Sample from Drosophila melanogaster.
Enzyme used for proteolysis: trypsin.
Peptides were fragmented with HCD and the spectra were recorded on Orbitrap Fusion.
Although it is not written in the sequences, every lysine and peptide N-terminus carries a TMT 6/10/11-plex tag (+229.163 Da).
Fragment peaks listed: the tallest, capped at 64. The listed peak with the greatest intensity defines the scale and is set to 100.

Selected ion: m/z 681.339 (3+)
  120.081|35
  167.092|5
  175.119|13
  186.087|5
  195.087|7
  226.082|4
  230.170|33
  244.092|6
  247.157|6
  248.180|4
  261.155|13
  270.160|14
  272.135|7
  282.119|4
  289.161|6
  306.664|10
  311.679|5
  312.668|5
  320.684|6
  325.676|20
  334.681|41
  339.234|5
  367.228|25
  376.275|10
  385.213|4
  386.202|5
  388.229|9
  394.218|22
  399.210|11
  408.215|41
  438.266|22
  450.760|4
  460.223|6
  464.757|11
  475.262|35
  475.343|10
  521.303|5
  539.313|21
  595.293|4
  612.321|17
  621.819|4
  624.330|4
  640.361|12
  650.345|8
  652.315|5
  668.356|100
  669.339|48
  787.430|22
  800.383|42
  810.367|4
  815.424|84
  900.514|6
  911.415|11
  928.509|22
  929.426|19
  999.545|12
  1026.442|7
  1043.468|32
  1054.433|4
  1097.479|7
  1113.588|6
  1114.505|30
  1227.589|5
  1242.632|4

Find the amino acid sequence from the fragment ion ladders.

With m/z 681.339 and charge 3+, the precursor has a neutral mass of 2040.995 Da.

y ladder, starting at 19.018 for water plus a proton, read from the C-terminus:
y1 175.119: +156.101 = R
y2 289.161: +114.042 = N
y3 388.229: +99.068 = V
y4 475.262: +87.033 = S
y5 612.321: +137.059 = H
y6 669.339: +57.018 = G
y7 800.383: +131.044 = M
y8 929.426: +129.043 = E
y9 1043.468: +114.042 = N
y10 1114.505: +71.037 = A
y11 1227.589: +113.084 = L/I
The gap from the last y ion to the whole peptide (MH+) is 814.41, which corresponds to an open gap

b series from the N-terminal end, starting value H+ (1.007):
b1 367.228: +366.221 = H with the terminal +229.16
b2 438.266: +71.038 = A
b3 539.313: +101.047 = T
b4 668.356: +129.043 = E
b5 815.424: +147.068 = F
b6 928.509: +113.085 = L/I
b7 999.545: +71.036 = A
b8 1113.588: +114.043 = N
b9 1242.632: +129.044 = E

Spectrum assigned to HATEFLANEMGHSVNR (calc. 2041.000 Da). The mass differences alone cannot distinguish L from I.

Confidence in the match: secure, 99%
Marked peaks:
- 120.081: imm(F)
- 167.092: internal-GH-CO
- 175.119: y1
- 186.087: internal-AN
- 195.087: internal-GH
- 226.082: internal-NE-H2O
- 230.170: cleaved tag
- 244.092: internal-NE
- 261.155: b3-H2O^2
- 270.160: b3^2
- 272.135: y2-NH3
- 282.119: internal-GHS
- 289.161: y2
- 306.664: y5^2
- 325.676: b4-H2O^2
- 334.681: b4^2
- 339.234: a1
- 367.228: b1
- 388.229: y3
- 399.210: b5-H2O^2
- 408.215: b5^2
- 438.266: b2
- 464.757: b6^2
- 475.262: y4
- 521.303: b3-H2O
- 539.313: b3
- 595.293: y5-NH3
- 612.321: y5
- 621.819: b9^2
- 640.361: a4
- 650.345: b4-H2O
- 652.315: y6-NH3
- 668.356: b4
- 669.339: y6
- 787.430: a5
- 800.383: y7
- 815.424: b5
- 900.514: a6
- 911.415: y8-H2O
- 928.509: b6
- 929.426: y8
- 999.545: b7
- 1026.442: y9-NH3
- 1043.468: y9
- 1097.479: y10-NH3
- 1113.588: b8
- 1114.505: y10
- 1227.589: y11
- 1242.632: b9